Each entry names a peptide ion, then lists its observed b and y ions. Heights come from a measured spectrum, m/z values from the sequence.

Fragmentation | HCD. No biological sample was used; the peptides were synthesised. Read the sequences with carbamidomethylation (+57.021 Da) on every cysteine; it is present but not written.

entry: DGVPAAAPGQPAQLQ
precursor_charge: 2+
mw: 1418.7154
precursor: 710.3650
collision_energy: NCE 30
mz_array: [147.08, 173.06, 260.16, 272.12, 369.18, 388.22, 440.21, 511.25, 556.31, 582.29, 684.37, 838.44, 864.42, 909.48, 1032.51, 1148.61, 1160.57, 1273.65]
intensity_array: [999, 41, 616, 86, 58, 64, 68, 166, 636, 475, 28, 690, 260, 103, 42, 87, 173, 94]
label: ["y1", "b2", "y2", "b3", "b4", "y3", "b5", "b6", "y5", "b7", "y6", "y8", "b10", "y9", "b12", "y12", "b13", "b14"]

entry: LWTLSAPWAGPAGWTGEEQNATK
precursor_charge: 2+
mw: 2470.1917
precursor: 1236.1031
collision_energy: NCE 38
mz_array: [147.11, 300.17, 319.20, 401.22, 433.24, 561.30, 672.37, 690.34, 876.41, 900.42, 977.45, 1163.53, 1220.55, 1388.64, 1445.67, 1516.70, 1799.83]
intensity_array: [290, 914, 228, 600, 465, 570, 194, 599, 875, 207, 999, 313, 799, 640, 876, 573, 490]
label: ["y1", "b2", "y3", "b3", "y4", "y5", "b6", "y6", "y8", "y17++", "y9", "y10", "y11", "y13", "y14", "y15", "y17"]

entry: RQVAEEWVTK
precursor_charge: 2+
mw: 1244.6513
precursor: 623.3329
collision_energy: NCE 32
mz_array: [147.11, 248.16, 347.23, 450.22, 455.27, 533.31, 550.28, 584.32, 713.36, 899.44, 998.51, 1099.55]
intensity_array: [392, 963, 144, 101, 46, 107, 113, 252, 999, 927, 777, 265]
label: ["y1", "y2", "y3", "b7++", "b4", "y4", "b9++", "b5", "b6", "b7", "b8", "b9"]

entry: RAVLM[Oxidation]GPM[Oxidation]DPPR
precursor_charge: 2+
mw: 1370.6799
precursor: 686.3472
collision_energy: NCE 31
mz_array: [175.12, 272.17, 327.21, 369.22, 440.30, 484.25, 587.33, 599.29, 728.34, 1003.47]
intensity_array: [100, 9, 4, 999, 4, 6, 10, 8, 6, 281]
label: ["y1", "y2", "b3", "y3", "b4", "y4", "b5", "b11++", "y6", "b9"]

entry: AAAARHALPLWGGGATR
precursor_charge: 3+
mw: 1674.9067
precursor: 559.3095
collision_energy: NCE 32
mz_array: [143.08, 175.12, 214.12, 276.17, 289.66, 325.18, 347.20, 352.68, 381.72, 404.23, 409.22, 430.25, 441.26, 457.75, 461.25, 486.79, 514.29, 518.27, 578.32, 579.83, 608.34, 649.35, 696.39, 704.35, 731.90, 762.44, 767.42, 802.94, 817.43, 914.48, 972.57, 1027.57]
intensity_array: [37, 47, 16, 15, 124, 395, 8, 35, 466, 35, 8, 255, 45, 304, 167, 149, 9, 833, 96, 30, 84, 212, 19, 999, 37, 920, 112, 22, 230, 413, 170, 9]
label: ["b2", "y1", "b3", "y2", "b6++", "b7++", "y3", "y7++", "b8++", "y4", "y8++", "b9++", "b5", "y9++", "y5", "b10++", "y10++", "y6", "b6", "b11++", "b12++", "b7", "y13++", "y7", "y14++", "b8", "y15++", "y16++", "y8", "y9", "b10", "y10"]

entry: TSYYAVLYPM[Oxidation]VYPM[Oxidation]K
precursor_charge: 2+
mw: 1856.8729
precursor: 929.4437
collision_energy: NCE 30
mz_array: [147.11, 189.09, 294.15, 352.15, 391.20, 449.21, 515.21, 554.26, 586.25, 653.33, 685.32, 798.40, 800.37, 897.42, 961.47, 1060.48, 1173.57, 1272.64, 1343.67, 1506.74]
intensity_array: [50, 74, 49, 282, 999, 15, 117, 327, 262, 78, 204, 119, 17, 920, 36, 620, 509, 199, 177, 21]
label: ["y1", "b2", "y2", "b3", "y3", "y7++", "b4", "y4", "b5", "y5", "b6", "b7", "y6", "y7", "b8", "y8", "y9", "y10", "y11", "y12"]